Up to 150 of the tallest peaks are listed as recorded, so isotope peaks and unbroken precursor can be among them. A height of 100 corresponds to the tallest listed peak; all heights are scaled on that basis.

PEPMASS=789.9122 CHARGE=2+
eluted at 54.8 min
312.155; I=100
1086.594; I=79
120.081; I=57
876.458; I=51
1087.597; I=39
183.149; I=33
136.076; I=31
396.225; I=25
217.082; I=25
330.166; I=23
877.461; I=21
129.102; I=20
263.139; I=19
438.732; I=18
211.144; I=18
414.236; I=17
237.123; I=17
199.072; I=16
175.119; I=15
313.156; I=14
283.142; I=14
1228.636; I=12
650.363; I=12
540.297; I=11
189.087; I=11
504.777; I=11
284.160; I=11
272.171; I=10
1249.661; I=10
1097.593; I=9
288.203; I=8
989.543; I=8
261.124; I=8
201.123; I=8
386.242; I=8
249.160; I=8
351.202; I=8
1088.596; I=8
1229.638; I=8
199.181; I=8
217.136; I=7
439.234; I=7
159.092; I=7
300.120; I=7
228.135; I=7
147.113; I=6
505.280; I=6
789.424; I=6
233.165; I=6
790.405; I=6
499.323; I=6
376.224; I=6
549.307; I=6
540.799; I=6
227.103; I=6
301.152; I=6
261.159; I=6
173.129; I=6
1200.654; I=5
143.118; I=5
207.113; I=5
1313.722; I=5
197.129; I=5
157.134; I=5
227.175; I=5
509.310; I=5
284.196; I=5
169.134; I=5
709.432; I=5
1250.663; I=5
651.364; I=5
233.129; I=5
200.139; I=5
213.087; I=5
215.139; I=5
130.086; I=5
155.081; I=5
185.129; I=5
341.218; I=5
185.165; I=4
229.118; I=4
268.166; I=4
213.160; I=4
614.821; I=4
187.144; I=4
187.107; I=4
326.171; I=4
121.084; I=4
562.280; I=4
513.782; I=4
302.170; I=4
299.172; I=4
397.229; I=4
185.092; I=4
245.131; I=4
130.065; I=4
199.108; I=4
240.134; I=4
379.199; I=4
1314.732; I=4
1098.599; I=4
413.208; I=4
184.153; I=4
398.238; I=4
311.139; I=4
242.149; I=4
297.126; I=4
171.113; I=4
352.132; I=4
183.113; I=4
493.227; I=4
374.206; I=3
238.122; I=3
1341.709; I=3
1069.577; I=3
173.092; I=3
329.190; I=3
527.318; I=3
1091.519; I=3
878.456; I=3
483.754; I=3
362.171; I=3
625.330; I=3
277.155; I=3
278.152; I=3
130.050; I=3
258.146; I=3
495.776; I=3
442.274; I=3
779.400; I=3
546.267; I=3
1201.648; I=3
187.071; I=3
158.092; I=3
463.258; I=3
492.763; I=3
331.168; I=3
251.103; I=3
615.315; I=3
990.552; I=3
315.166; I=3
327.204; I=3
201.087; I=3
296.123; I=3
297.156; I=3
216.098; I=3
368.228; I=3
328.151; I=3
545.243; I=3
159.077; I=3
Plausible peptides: {"DTIYPLPETLNFR": "secure"}
Modified residues: none; Formula: C73H111N17O22; Monoisotopic mass: 1577.8090 Da; Precursor error: +0.6 ppm; Intensity explained: 55%; Cleavages seen: 8 of 12; Taxon: Mus musculus; Measured neutral mass: 1577.810 Da; Cleavage: one end was not made by the enzyme; Residues the ladder does not order: D1-T2, T9-F12
Fragment annotation:
| m/z | ion |
|---|---|
| 120.081 | immonium F |
| 121.084 | immonium F 13C |
| 136.076 | immonium Y |
| 158.092 | y1-NH3 |
| 175.119 | y1 |
| 183.149 | int(PL-CO) |
| 184.153 | int(PL-CO) 13C |
| 187.144 | int(TI-CO) |
| 189.087 | a2 |
| 197.129 | int(TI-H2O) |
| 199.072 | b2-H2O |
| 199.108 | int(PE-CO) |
| 200.139 | int(LN-CO) |
| 211.144 | int(PL) |
| 215.139 | int(TI) |
| 217.082 | b2 |
| 227.103 | int(PE) |
| 228.135 | int(LN) |
| 233.129 | int(YP-CO) |
| 249.160 | int(IY-CO) |
| 261.124 | int(YP) |
| 277.155 | int(IY) |
| 302.170 | a3 |
| 312.155 | b3-H2O |
| 313.156 | b3-H2O 13C |
| 328.151 | int(PET) |
| 330.166 | b3 |
| 331.168 | b3 13C |
| 374.206 | int(IYP) |
| 438.732 | y7^2 |
| 439.234 | y7^2 13C |
| 493.227 | b4 |
| 625.330 | y10^2 |
| 650.363 | y5 |
| 651.364 | y5 13C |
| 779.400 | y6 |
| 876.458 | y7 |
| 877.461 | y7 13C |
| 989.543 | y8 |
| 990.552 | y8 13C |
| 1069.577 | y9-NH3 |
| 1086.594 | y9 |
| 1087.597 | y9 13C |
| 1088.596 | y9 13C2 |
| 1249.661 | y10 |
| 1250.663 | y10 13C |

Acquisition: The sample material stems from Mus musculus. The sample was digested using trypsin. The mass spectrometer used was Q Exactive HF, with HCD as the fragmentation method.